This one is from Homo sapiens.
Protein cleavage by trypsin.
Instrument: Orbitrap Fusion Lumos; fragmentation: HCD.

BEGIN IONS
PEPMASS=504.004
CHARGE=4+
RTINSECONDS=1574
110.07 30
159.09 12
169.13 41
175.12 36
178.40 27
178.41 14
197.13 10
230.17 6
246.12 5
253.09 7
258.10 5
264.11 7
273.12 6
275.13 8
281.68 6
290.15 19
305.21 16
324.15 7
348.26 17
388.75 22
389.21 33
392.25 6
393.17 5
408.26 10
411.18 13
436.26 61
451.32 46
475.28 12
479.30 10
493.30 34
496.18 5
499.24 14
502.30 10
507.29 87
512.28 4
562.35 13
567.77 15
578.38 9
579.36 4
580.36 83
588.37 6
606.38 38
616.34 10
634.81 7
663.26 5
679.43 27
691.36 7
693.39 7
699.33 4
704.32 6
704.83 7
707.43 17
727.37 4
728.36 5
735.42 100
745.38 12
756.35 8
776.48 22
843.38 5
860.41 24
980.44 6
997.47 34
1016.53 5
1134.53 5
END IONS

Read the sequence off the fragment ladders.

Taking the precursor at m/z 504.004 with its charge of 4+, we get a neutral mass of 2011.987 Da.

y ladder as read from the C-terminus, with water plus a proton (19.018) as the base:
y1 175.12: +156.10 = R
y2 290.15: +115.03 = D
y3 389.21: +99.06 = V
y4 502.30: +113.09 = L/I
y5 616.34: +114.04 = N
y6 745.38: +129.04 = E
y7 860.41: +115.03 = D
y8 997.47: +137.06 = H
y9 1134.53: +137.06 = H
The whole peptide (MH+) lies 878.46 above the last y ion, matching a gap that this step does not resolve

b series (read from the N-terminus; start 1.007, a proton):
b1 436.26: +435.25 = M with the terminal +304.21
b2 507.29: +71.03 = A
b4 693.39: +186.10 = a gap consistent with S + V
b6 1016.53: +323.14 = a gap consistent with H + W

Between the cleavages of b 693.39 and y 1134.53, by the precursor mass: 186.08 = W

These steps get as far as [+304.2071]-MA<gap 186.10>WHHDENLVDR, leaving the gaps open. Mass does not tell L from I, so L stands for either.

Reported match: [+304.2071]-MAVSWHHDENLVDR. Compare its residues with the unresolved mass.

186.10 = VS (calculated 186.100)
Whole peptide: calculated 2011.986 Da, measured 2011.987.

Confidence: 99%
Peak labels:
175.12: y1
290.15: y2
389.21: y3
502.30: y4
616.34: y5
745.38: y6
860.41: y7
997.47: y8
499.24: y8(2+)
1134.53: y9
567.77: y9(2+)
704.32: y11(2+)
436.26: b1
507.29: b2
693.39: b4
1016.53: b6
634.81: b8(2+)
699.33: b9(2+)
756.35: b10(2+)
273.12: y2-17
727.37: y6-18
728.36: y6-17
843.38: y7-17
980.44: y8-17
408.26: a1
479.30: a2
253.09: internal-HD
275.13: internal-HH
324.15: internal-WH
393.17: internal-SWH-18
411.18: internal-SWH
496.18: internal-HDEN
110.07: imm H
159.09: imm W
305.21: tag ion
704.83: y11(2+) M+1